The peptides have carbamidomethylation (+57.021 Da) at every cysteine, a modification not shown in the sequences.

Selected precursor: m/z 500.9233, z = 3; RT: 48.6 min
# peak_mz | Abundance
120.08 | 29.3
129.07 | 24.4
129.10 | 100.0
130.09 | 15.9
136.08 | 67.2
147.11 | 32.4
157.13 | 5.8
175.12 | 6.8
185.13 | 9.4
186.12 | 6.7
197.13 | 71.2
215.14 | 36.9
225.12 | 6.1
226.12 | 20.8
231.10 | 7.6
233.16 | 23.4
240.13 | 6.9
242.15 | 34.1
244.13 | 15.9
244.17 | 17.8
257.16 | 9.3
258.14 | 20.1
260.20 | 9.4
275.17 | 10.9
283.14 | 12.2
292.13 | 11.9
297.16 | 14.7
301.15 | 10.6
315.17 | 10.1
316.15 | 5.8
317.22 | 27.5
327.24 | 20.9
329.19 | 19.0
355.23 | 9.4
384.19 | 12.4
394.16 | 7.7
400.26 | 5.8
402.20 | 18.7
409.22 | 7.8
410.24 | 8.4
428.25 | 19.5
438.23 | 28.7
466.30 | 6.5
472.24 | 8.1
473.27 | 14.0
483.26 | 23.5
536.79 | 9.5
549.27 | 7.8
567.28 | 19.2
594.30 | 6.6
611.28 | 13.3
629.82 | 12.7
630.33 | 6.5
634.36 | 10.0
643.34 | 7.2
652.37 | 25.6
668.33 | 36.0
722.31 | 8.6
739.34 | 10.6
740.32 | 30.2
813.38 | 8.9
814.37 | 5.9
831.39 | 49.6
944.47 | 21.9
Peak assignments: 147.11 is y1, 275.17 is y2, 438.23 is y3, 567.28 is y4, 668.33 is y5, 831.39 is y6, 944.47 is y7, 536.79 is y8^2+, 594.30 is y9^2+, 629.82 is y10^2+, 129.10 is y1-H2O, 130.09 is y1-NH3, 257.16 is y2-H2O, 258.14 is y2-NH3, 549.27 is y4-H2O, 813.38 is y6-H2O, 814.37 is y6-NH3, 225.12 is b2-H2O, 652.37 is b6-H2O, 215.14 is a2, 315.17 is int(ADK), 394.16 is int(YTE), 428.25 is int(IADK), 136.08 is immonium Y
Putative peptide: EIADKIYTEYQK
Probability correct: 99%
Molecular formula: C68H105N15O23; Monoisotopic mass: 1499.7508 Da; Precursor mass error: -1.8 ppm; Intensity explained: 48%; Backbone bonds with an ion: 10 of 11; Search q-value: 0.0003

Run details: Sample from Segatella baroniae B14. Conditions of this sample: strain: B14; material: cells; medium: M2-B. Protease: trypsin. Measured on Q Exactive HF (HCD).